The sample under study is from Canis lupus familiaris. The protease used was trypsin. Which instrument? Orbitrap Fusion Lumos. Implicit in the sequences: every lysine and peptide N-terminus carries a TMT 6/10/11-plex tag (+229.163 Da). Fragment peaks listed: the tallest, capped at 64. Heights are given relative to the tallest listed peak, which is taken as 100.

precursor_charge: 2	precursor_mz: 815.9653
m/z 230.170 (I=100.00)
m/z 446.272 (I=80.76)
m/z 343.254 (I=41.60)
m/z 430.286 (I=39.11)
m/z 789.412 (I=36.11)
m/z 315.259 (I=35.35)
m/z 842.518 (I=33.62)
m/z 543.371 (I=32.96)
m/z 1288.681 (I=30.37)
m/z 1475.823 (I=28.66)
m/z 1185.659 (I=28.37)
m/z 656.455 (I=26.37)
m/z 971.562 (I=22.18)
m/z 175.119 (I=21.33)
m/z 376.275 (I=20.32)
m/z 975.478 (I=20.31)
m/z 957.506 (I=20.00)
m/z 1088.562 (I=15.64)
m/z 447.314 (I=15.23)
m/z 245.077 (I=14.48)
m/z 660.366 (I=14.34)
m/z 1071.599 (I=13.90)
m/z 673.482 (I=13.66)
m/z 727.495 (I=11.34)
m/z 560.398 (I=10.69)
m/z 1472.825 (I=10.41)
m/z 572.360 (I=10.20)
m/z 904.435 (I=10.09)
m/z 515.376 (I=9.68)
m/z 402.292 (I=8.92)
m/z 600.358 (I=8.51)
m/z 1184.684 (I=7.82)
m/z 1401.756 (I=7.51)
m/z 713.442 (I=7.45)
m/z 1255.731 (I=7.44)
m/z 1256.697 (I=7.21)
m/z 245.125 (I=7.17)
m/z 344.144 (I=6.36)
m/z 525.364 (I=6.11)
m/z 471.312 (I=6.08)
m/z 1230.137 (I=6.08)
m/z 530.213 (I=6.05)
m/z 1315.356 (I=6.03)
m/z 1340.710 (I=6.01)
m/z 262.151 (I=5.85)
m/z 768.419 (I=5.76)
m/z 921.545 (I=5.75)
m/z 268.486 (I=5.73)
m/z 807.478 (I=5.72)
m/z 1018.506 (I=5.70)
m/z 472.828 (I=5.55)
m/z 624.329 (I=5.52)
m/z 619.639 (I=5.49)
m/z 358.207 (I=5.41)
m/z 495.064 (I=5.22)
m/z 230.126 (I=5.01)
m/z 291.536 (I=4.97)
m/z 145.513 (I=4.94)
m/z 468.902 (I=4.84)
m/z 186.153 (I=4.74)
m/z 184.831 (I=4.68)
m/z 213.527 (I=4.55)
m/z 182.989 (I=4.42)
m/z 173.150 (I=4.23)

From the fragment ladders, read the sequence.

The neutral mass of the precursor (m/z 815.9653, 2+) is 1629.916 Da.

y ladder (C-terminus first), start = water + proton (19.018):
y1 175.119: +156.101 = R
y2 262.151: +87.032 = S
y4 446.272: +184.121 = possibly A + L/I
y6 660.366: +214.094 = possibly D + V
y7 789.412: +129.046 = E
y8 904.435: +115.023 = D
y9 975.478: +71.043 = A
y10 1088.562: +113.084 = L/I
y12 1288.681: +200.119 = possibly L/I + S, or T + V
Between the last y ion and the whole peptide (MH+): 342.24 = L/I with the terminal +229.16

b ions, from the N-terminus, starting at a proton (1.007):
b1 343.254: +342.247 = L/I with the terminal +229.16
b2 430.286: +87.032 = S
b3 543.371: +113.085 = L/I
b4 656.455: +113.084 = L/I
b5 727.495: +71.040 = A
b6 842.518: +115.023 = D
b7 971.562: +129.044 = E
b9 1185.659: +214.097 = possibly D + V
b10 1256.697: +71.038 = A
How far from the last b ion to MH+ minus water? 356.22 = a gap (residues unknown)

Across the two ladders, b 1256.697 to the complement of y 262.151: 113.08 = L/I

Result: LSLLADE[214.097 Da]ALSR, incomplete where a mass is shown. L stands for leucine or isoleucine, which have the same mass.

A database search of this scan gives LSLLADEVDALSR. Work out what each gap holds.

214.097: VD, 214.095 by calculation
Total: 1629.914 Da calculated, 1629.916 Da from the precursor.

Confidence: 99%
Peak labels: tag ion (230.170), y4 (446.272), b1 (343.254), b2 (430.286), y7 (789.412), a1 (315.259), b6 (842.518), b3 (543.371), y12 (1288.681), b9 (1185.659), b4 (656.455), b7 (971.562), y1 (175.119), y9 (975.478), y10 (1088.562), internal-DE (245.077), y6 (660.366), b5 (727.495), y8 (904.435), a3 (515.376), a2 (402.292), b10 (1256.697), y2-NH3 (245.125), internal-DEV (344.144), b3-H2O (525.364), y2 (262.151), y3-NH3 (358.207)